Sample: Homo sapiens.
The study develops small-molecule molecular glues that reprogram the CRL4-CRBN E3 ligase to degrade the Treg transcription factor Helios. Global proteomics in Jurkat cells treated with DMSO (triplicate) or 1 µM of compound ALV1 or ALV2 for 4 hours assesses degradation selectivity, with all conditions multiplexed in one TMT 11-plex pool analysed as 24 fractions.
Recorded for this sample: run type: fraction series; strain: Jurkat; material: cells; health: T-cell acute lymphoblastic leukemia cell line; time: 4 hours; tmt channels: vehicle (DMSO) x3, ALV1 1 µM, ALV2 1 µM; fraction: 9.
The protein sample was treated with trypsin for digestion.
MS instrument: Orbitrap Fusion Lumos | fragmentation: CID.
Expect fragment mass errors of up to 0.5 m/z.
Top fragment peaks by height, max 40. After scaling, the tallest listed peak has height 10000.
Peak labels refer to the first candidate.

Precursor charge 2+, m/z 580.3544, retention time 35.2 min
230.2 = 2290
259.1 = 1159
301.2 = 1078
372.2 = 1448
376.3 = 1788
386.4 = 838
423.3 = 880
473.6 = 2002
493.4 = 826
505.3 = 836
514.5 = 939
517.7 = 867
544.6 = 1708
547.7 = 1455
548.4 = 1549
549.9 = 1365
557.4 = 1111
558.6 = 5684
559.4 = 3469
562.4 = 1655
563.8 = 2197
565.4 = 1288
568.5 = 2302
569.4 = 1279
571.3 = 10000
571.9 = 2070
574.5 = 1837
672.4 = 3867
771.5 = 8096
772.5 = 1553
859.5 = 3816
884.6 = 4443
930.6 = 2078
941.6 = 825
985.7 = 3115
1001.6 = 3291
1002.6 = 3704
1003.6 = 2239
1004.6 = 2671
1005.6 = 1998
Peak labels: 772.5 (y7), 859.5 (y8), 301.2 (b1), 672.4 (b5), 771.5 (b6), 884.6 (b7), 985.7 (b8), 259.1 (y2-17), 372.2 (y3-17), 571.3 (precursor-18^2+)
Top candidate: (+229.16)-ASGNLVITR
Confidence: near certain
Share of listed intensity explained: 40% | Cleavages seen: 6 of 8 | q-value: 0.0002 | Observed mass: 1158.694 Da